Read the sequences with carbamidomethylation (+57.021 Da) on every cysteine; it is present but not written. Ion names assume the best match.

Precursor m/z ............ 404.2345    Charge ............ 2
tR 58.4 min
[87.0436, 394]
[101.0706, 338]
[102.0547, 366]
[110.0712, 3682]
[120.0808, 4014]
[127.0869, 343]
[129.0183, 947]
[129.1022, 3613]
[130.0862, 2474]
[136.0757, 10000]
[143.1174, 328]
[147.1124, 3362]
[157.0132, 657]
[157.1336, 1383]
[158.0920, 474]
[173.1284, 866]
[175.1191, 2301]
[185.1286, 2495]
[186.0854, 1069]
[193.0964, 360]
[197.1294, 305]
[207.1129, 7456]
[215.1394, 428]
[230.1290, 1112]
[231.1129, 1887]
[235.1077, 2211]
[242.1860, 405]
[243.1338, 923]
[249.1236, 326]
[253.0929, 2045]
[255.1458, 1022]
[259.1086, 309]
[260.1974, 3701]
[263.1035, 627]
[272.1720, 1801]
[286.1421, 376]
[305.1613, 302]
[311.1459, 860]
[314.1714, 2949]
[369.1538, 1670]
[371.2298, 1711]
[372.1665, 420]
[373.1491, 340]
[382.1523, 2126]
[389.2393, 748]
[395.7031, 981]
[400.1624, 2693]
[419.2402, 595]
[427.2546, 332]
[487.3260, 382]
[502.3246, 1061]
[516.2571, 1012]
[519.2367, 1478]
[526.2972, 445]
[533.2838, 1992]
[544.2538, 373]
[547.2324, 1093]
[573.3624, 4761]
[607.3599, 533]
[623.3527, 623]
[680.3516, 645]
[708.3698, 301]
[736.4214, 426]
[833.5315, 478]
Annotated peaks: 147.1124 [y1 +K], 260.1974 [y2 +L], 389.2393 [y3 +E], 502.3246 [y4 +L], 573.3624 [y5 +A], 736.4214 [y6 +Y], 235.1077 [b2 +AY], 129.1022 [y1-18], 130.0862 [y1-17], 242.1860 [y2-18], 371.2298 [y3-18], 207.1129 [a2], 314.1714 [internal-ALE], 427.2546 [internal-ALEL], 102.0547 [Imm-E], 136.0757 [Imm-Y]
Peptide matches:
* AYALELK - 99%
Mods: none
Molecular formula: C38H62N8O11
Error: +0.8 ppm
Neutral mass: 806.454 Da
Residues the ladder does not order: none

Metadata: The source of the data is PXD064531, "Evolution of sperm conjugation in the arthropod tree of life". Sample details: organism: Cuerna striata; material: spermatostyles (pooled from several males); extract: SDS-PAGE gel slice, in-gel tryptic digest; fraction: gel slice 2. The peptides come from proteins digested with trypsin. The peptides were measured on Orbitrap Fusion Lumos.